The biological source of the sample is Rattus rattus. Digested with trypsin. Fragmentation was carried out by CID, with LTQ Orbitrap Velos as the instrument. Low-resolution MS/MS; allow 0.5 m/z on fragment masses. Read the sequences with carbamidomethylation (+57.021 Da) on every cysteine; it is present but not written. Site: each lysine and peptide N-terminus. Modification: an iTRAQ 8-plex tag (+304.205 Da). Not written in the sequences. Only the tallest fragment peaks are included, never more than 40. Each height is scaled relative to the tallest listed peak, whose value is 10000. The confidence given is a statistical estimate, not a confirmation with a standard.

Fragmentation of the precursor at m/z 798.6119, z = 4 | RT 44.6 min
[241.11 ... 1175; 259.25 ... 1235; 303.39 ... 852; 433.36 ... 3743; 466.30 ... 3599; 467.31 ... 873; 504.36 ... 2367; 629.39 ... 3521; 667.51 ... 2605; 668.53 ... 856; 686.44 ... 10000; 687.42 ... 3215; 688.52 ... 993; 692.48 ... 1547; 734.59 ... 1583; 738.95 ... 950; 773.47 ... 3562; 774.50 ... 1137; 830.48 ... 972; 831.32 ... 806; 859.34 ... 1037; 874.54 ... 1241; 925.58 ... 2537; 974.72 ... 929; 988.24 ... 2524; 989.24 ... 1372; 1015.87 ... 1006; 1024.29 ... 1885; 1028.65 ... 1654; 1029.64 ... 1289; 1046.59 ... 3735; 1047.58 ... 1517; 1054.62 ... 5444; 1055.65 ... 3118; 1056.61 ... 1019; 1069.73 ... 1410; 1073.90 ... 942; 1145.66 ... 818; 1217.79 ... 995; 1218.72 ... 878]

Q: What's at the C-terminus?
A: It is arginine (R).

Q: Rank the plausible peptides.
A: QAYEEEYGSNLEDDVVGDTSGYYQR
Confidence: secure

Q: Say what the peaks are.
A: 303.39 is y2, 433.36 is b1, 466.30 is y3, 467.31 is y3 isotope, 504.36 is b2, 629.39 is y4, 667.51 is b3, 668.53 is b3 isotope, 686.44 is y5, 687.42 is y5 isotope, 773.47 is y6, 774.50 is y6 isotope, 859.34 is y15++ or b12++, 874.54 is y7, 925.58 is b5, 974.72 is b14++, 988.24 is y18++, 1024.29 is b15++, 1046.59 is y9, 1047.58 is y9 isotope, 1054.62 is b6, 1055.65 is b6 isotope, 1069.73 is y19++, 1073.90 is b16++, 1145.66 is y10, 1217.79 is b7, 1218.72 is b7 isotope

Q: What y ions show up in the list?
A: y2, y3, y4, y5, y6, y7, y9, y10, y18 and y19.

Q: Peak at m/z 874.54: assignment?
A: That peak, m/z 874.54, is y7: the last 7 residues (TSGYYQR), charge 1+.

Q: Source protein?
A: Annexin A5 (Anxa5, P14668, Rattus norvegicus), residues 125 to 149.

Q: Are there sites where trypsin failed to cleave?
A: Count: 0.